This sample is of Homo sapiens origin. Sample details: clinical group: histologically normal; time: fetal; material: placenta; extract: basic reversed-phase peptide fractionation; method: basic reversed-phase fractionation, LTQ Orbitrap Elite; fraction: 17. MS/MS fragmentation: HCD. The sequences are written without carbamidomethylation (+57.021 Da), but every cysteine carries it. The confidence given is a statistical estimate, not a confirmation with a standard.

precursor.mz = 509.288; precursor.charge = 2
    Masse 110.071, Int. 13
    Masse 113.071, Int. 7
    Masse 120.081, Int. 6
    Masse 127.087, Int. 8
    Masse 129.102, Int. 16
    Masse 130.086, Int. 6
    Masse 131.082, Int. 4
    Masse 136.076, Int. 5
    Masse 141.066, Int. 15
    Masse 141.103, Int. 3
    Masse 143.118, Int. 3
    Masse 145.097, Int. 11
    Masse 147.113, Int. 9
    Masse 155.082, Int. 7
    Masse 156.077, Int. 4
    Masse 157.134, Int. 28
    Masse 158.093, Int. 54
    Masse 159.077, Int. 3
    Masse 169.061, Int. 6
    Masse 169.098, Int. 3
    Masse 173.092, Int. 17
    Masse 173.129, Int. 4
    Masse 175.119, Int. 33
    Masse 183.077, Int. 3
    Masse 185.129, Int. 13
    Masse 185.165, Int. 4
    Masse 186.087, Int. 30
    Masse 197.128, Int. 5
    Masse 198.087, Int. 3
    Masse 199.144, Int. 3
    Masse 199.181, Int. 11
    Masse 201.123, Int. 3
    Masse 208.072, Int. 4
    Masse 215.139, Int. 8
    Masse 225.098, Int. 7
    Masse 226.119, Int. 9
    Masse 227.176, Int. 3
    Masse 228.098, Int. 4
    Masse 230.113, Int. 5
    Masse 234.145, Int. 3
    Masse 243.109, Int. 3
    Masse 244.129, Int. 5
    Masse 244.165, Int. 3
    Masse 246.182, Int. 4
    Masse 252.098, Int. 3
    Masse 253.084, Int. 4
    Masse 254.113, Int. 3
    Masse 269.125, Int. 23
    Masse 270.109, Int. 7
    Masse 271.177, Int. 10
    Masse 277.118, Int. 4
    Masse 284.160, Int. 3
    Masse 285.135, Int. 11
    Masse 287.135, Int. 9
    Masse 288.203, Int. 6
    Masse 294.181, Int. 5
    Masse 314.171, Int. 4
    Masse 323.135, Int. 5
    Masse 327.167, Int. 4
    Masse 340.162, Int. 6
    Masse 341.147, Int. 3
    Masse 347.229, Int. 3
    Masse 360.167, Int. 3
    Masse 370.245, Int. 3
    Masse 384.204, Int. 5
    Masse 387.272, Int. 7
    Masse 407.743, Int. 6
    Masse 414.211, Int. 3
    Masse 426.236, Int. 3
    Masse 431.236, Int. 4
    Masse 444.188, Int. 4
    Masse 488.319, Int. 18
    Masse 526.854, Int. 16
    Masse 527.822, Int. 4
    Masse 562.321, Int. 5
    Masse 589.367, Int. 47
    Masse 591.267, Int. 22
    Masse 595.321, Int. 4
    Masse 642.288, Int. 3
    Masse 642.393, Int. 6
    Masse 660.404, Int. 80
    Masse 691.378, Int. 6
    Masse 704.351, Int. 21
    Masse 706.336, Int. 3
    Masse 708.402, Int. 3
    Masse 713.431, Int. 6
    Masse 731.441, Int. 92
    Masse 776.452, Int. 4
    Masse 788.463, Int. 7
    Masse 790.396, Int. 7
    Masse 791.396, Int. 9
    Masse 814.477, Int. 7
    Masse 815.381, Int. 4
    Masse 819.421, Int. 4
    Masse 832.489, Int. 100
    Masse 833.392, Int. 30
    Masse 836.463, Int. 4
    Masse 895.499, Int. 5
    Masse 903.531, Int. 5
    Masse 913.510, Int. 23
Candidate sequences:
#1 NATAATTVLR (prob. 0.99)
Modifications: none; Calculated monoisotopic mass: 1016.5615 Da
Assignments: 145.097 [internal-AT-CO] | 155.082 [internal-AT-H2O] | 158.093 [a2] | 169.061 [b2-NH3] | 173.092 [internal-AT] | 173.129 [internal-TV-CO] | 175.119 [y1] | 186.087 [b2] | 201.123 [internal-TV] | 226.119 [internal-ATA-H2O] | 244.129 [internal-ATA] | 269.125 [b3-H2O] | 270.109 [b3-NH3] | 271.177 [y2-NH3] | 287.135 [b3] | 288.203 [y2] | 340.162 [b4-H2O] | 341.147 [b4-NH3] | 370.245 [y3-NH3] | 387.272 [y3] | 407.743 [y8-H2O++] | 488.319 [y4] | 589.367 [y5] | 642.393 [y6-H2O] | 660.404 [y6] | 713.431 [y7-H2O] | 731.441 [y7] | 814.477 [y8-H2O] | 832.489 [y8] | 903.531 [y9]